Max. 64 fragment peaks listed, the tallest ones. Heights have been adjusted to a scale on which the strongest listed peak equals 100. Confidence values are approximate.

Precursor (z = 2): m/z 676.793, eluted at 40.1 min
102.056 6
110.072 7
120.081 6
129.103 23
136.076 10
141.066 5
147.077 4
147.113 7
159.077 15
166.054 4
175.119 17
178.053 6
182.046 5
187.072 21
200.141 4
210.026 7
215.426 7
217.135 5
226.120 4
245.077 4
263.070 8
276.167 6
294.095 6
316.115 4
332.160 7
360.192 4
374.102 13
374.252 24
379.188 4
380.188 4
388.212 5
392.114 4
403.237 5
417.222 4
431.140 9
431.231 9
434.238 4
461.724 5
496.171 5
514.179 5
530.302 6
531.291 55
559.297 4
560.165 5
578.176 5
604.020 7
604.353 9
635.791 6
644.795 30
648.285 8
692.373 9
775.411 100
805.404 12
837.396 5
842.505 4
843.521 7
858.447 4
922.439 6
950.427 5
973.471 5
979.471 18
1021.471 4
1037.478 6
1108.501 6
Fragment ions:
775.411 y_7
531.291 y_5
644.795 parent-CH4SO++
187.072 b_2
175.119 y_1
159.077 a_2
374.102 int. EDM(+15.99)-H2O
431.140 b_4
263.070 int. DM(+15.99)
648.285 y_11++
332.160 int. FPS
922.439 y_8
102.056 imm E
276.167 y_2
120.081 imm F
1037.478 y_9
388.212 y_7++
461.724 y_8++
514.179 b_5-CH4SO
578.176 b_5
973.471 y_9-CH4SO
560.165 b_5-H2O
392.114 int. EDM(+15.99)
245.077 int. ED
316.115 b_3
858.447 y_8-CH4SO
434.238 y_4
Hits:
#1 GEEDM(+15.99)PFPSATR (confidence 99%)
Share of listed intensity explained: 58% | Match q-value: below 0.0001 | From protein: CHCH domain-containing protein (Esi_0307_0004, D7FWJ7) | Precursor neutral mass: 1351.571 Da | Residues the ladder does not order: P6-F7, S9-A10

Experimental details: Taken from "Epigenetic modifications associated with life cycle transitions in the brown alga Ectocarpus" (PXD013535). Species of origin: Ectocarpus siliculosus. The sample: strain: Ec32; material: histones from isolated nuclei; extract: acid-extracted histones, SDS-PAGE gel band, protease digest. Digestion of the proteins employed trypsin. Spectra were acquired by HCD fragmentation; the instrument was Q Exactive HF-X.